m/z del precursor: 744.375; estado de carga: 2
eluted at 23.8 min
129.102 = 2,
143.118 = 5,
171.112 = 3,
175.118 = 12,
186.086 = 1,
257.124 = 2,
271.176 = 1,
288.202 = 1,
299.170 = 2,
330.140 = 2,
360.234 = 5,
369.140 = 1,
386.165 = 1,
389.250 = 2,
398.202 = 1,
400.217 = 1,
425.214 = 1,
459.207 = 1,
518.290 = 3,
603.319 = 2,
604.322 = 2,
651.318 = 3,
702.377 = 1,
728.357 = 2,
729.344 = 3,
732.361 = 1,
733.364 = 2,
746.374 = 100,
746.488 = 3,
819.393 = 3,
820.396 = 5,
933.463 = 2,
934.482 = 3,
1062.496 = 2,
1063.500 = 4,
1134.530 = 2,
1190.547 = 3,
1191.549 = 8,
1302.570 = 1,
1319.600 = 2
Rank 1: AVQGAELSEAGN[Deamidated]GKR
Match confidence: firm
Lower-ranked matches: nothing close
Modified residues: deamidation on N12
Bond coverage: 7 of 14
Stretches of unproven order: A1-V2, G4-L7, A10-N12, G13-K14
Fragment matches:
175.118  y1
360.234  y3
143.118  a2
819.393  y8
171.112  b2
603.319  y6
299.170  b3
271.176  a3
732.361  y7

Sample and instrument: The sample under study is from Homo sapiens. Enzyme used for proteolysis: trypsin. Tandem mass spectra were obtained by HCD.